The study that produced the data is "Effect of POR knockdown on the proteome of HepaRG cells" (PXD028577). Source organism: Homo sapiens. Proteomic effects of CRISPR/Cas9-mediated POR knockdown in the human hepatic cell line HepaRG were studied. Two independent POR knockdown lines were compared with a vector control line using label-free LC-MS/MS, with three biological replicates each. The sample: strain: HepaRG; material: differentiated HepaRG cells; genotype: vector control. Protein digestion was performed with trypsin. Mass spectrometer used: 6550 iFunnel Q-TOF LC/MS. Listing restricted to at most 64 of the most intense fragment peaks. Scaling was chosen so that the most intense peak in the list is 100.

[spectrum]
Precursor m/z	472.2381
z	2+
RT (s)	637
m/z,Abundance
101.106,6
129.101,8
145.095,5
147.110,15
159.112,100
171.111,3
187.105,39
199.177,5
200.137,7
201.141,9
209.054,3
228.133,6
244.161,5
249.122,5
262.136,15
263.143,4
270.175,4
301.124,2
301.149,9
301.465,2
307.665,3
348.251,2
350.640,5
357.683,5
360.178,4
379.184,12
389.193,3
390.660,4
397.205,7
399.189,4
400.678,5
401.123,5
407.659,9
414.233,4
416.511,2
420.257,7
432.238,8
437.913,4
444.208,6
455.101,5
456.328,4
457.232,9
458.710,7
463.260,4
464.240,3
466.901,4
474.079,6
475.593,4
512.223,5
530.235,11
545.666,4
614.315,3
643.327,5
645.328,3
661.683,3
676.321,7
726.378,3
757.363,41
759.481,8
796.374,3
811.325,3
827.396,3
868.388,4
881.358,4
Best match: SVNIMHDK
Confidence: 99%
PTMs: none | Molecular formula: C39H66N12O13S | Error: +2.5 ppm | Matched intensity: 58% | Bonds covered: 5 of 7 | Protein's organism: Homo sapiens | Neutral mass: 942.462 Da
Assigned peaks:
y1: 147.110
y2: 262.136
y4: 530.235
y5: 643.327
y6: 757.363
y6 2+: 379.184
b2: 187.105
b3: 301.149
b4: 414.233
b7 2+: 399.189
y1-H2O: 129.101
y4-H2O: 512.223
b4-NH3: 397.205
a2: 159.112
internal NI-CO: 200.137
internal NI: 228.133
imm(K): 101.106